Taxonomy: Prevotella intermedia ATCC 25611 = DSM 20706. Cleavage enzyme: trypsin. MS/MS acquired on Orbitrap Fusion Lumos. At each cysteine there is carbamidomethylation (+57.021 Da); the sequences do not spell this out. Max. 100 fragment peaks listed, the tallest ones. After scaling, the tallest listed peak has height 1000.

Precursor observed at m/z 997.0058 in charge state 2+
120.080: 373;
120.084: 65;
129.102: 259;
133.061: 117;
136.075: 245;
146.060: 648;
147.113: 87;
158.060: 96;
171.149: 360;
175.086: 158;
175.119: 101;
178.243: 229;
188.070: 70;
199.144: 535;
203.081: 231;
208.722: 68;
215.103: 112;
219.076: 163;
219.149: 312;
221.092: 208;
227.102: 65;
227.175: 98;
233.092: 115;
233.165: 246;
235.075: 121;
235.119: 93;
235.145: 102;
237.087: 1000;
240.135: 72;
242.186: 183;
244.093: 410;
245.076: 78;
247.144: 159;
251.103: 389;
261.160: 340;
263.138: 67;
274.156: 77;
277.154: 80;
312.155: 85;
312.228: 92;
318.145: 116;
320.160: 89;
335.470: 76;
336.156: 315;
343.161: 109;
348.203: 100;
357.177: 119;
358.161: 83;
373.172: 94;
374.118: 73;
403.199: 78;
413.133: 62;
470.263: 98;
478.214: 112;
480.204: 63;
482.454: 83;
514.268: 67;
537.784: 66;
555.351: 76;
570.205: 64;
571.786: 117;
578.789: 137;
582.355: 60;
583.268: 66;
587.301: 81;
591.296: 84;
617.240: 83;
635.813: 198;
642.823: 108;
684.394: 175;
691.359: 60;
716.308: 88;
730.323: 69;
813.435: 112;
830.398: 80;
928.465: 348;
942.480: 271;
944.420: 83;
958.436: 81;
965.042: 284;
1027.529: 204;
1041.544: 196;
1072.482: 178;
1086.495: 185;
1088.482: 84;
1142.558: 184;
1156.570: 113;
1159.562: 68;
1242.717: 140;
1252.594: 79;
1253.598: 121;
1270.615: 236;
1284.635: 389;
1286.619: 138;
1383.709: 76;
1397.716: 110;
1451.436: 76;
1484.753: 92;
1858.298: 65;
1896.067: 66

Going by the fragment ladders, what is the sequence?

Charge 2+ and m/z 997.0058 put the neutral mass of the precursor at 1991.997 Da.

Beginning at a proton (1.007), read the b ions from the N-terminus:
b2 199.144: +198.137 = maybe V + V
b3 312.228: +113.084 = L/I
b5 555.351: +243.123 = tentatively D + K, or R + S, order unknown
b6 684.394: +129.043 = E
b7 813.435: +129.041 = E
b8 928.465: +115.030 = D
b9 1041.544: +113.079 = L/I
b10 1156.570: +115.026 = D
b11 1284.635: +128.065 = Q
b12 1397.716: +113.081 = L/I
End of the b ladder to MH+ - H2O: 577.28 = an unresolved gap

Sequence with mass gaps: {198.137}L{243.123}EEDLDQL{577.28}. Mass does not tell L from I, so L stands for either.

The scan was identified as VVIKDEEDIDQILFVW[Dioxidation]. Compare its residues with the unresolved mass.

198.137 = VV (calculated 198.137)
243.123 = KD (calculated 243.122)
577.28 = LFVW[Dioxidation] (calculated 577.290)
The whole peptide comes to 1992.009 Da, against 1991.997 measured.

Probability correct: 90%
Peak annotations: imm. F = 120.08 | a2 = 171.15 | b2 = 199.14 | y1-H2O = 219.08 | y1 = 237.09 | b3 = 312.23 | y2-H2O = 318.15 | y2 = 336.16 | IDQ internal = 357.18 | EDI internal = 358.16 | KDE internal = 373.17 | DEE internal = 374.12 | IDQI internal = 470.26 | b5 = 555.35 | b10++ = 578.79 | b11++ = 642.82 | b6 = 684.39 | b7 = 813.44 | b8 = 928.47 | b9 = 1041.54 | b10 = 1156.57 | b11 = 1284.64 | b12 = 1397.72